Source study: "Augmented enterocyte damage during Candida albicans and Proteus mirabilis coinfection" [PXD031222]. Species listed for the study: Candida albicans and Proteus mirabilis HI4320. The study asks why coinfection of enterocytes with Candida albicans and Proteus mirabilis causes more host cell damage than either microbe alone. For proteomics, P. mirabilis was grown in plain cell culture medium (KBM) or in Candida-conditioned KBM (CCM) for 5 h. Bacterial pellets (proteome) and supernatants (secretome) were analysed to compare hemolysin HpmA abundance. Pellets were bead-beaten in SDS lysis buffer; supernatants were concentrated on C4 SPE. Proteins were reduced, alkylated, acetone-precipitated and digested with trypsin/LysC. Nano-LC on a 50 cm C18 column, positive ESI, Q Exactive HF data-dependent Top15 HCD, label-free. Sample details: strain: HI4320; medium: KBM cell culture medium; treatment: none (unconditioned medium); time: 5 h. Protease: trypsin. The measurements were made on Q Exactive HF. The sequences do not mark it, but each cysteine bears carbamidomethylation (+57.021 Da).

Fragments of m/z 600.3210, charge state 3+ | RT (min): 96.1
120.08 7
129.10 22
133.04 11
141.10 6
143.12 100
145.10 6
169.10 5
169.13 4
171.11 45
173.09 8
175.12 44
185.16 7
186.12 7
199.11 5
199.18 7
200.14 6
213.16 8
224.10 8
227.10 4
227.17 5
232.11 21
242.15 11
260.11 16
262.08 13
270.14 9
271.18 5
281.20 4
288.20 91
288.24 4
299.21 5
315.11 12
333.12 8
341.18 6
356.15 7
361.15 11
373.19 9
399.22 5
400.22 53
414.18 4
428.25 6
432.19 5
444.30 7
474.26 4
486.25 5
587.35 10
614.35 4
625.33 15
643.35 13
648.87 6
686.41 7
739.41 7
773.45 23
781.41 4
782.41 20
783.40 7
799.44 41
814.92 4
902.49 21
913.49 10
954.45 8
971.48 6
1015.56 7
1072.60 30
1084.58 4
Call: GIATCVLLGDPEEIRR (high)
Chemical formula: C76H131N23O25S | Theoretical neutral mass: 1797.9407 Da | Cleavages seen: 8 of 15 | Neutral mass: 1797.941 Da | Order not fixed by the main ion series: G1-I2, T4-C5, V6-L7, G9-D10, P11-E13, I14-R15
Assignments:
- 175.12: y1
- 444.30: y3
- 799.44: y6
- 400.22: y6^2
- 971.48: y8
- 486.25: y8^2
- 1084.58: y9
- 648.87: y11^2
- 814.92: y14^2
- 171.11: b2
- 242.15: b3
- 782.41: y6-NH3
- 954.45: y8-NH3
- 143.12: a2
- 145.10: int(AT-CO)
- 173.09: int(AT)
- 185.16: int(VL-CO)
- 199.11: int(PE-CO)
- 199.18: int(LL-CO)
- 213.16: int(VL)
- 227.10: int(PE)
- 227.17: int(LL)
- 232.11: int(CV-CO)
- 260.11: int(CV)
- 262.08: int(TC)
- 315.11: int(ATC-H2O)
- 333.12: int(ATC)
- 356.15: int(PEE)
- 361.15: int(TCV)
- 373.19: int(CVL)
- 399.22: int(LLGD)
- 432.19: int(ATCV)
- 625.33: int(PEEIR)
- 133.04: Imm-C(cam)
Looks chimeric with: KGIESVLADLR, charge 2, m/z 600.85; its peaks: b2 186.12, y2 288.20, b3 299.21, b4 428.25, y5 587.35, b6 614.35, y7 773.45, y8 902.49, b9 913.49, y10 1072.60